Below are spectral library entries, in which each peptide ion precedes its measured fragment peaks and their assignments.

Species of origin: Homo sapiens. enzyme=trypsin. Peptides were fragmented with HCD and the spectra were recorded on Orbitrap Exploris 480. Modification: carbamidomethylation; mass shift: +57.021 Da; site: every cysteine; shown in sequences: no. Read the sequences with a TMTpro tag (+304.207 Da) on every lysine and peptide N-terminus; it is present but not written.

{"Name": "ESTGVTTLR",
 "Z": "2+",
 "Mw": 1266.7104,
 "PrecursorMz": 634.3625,
 "m_z": [1112.599, 1111.596, 175.119, 1110.591, 1095.577, 679.358, 834.467, 1094.580, 1068.571, 778.426, 230.170, 1038.553, 434.256, 158.092, 288.203, 1093.573, 1140.591, 271.176, 879.474, 1067.569, 646.388, 962.511, 187.144, 123.623, 389.251, 1050.552, 123.735, 747.436, 372.223, 612.349, 980.524, 112.087, 185.092, 1020.535, 861.459, 790.441, 622.337, 406.262, 750.430, 1092.574, 215.139, 490.298, 1139.587, 116.071, 521.292, 1066.567, 625.358, 1077.567, 110.071, 115.087, 305.214, 1138.586, 473.272, 440.241, 1109.613, 156.113, 279.141, 331.177, 345.177, 123.512, 1078.556, 1053.564, 595.312, 157.108],
 "rel": [100, 46, 41, 28, 22, 20, 19, 12, 12, 11, 10, 9, 7, 6, 6, 6, 6, 5, 5, 5, 5, 4, 4, 4, 4, 4, 4, 3, 3, 3, 3, 3, 3, 3, 3, 3, 3, 3, 3, 3, 3, 3, 3, 3, 3, 3, 2, 2, 2, 2, 2, 2, 2, 2, 2, 2, 2, 2, 2, 2, 2, 2, 2, 2],
 "ann": ["", "", "y1", "", "", "b4", "y8", "", "", "b5", "", "", "b1", "y1-NH3", "y2", "", "", "y2-NH3", "b6", "", "y6", "b7-H2O", "", "", "y3", "", "", "y7", "y3-NH3", "", "b7", "immonium R-NH3", "", "", "b6-H2O", "", "b3", "a1", "a5", "", "", "y4", "", "", "b2", "", "p-H2O++", "", "", "", "whole tag", "", "y4-NH3", "", "", "", "", "", "STGV internal", "", "", "", "", "y1-H2O"]}
Conf.: 0.99

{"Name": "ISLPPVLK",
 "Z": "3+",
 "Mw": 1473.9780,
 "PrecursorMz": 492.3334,
 "m_z": [618.415, 505.331, 564.404, 451.320, 418.298, 487.320, 600.404, 169.134, 760.525, 590.420, 230.170, 120.081, 110.071, 305.214, 663.474, 571.316, 197.128, 434.257, 429.293, 390.304, 535.269, 136.075, 380.766, 166.086, 648.352, 360.029, 256.145, 294.181, 543.322, 460.262, 175.119, 286.162, 450.318, 617.413, 195.113, 223.108, 323.225, 572.409, 388.288, 392.767, 358.237, 465.245, 475.320, 272.165, 112.051, 703.461, 284.139, 477.337, 177.102, 618.372, 167.118, 519.346, 563.401, 248.194, 564.442, 1171.189, 312.156, 764.400, 702.462, 237.124, 451.347, 407.265, 413.183, 167.082],
 "rel": [100, 76, 61, 48, 31, 26, 24, 23, 22, 21, 20, 18, 17, 17, 14, 14, 11, 11, 11, 11, 9, 9, 8, 7, 7, 7, 6, 6, 6, 5, 5, 5, 4, 4, 4, 4, 4, 4, 4, 4, 3, 3, 3, 3, 3, 3, 3, 3, 3, 3, 3, 3, 3, 3, 3, 3, 3, 3, 3, 3, 3, 3, 2, 2],
 "ann": ["b3", "b2", "y2", "y1", "b1", "b2-H2O", "b3-H2O", "PV-CO internal", "y4", "a3", "", "", "", "whole tag", "y3", "", "PV internal", "", "y5++", "a1", "", "", "y4++", "", "", "", "", "PPV internal", "", "", "", "", "", "", "PP internal", "", "", "", "", "", "", "", "", "", "", "", "", "a2", "", "", "PP-CO internal", "", "", "", "", "", "", "", "", "", "", "LPPV internal", "", ""]}
Conf.: 0.99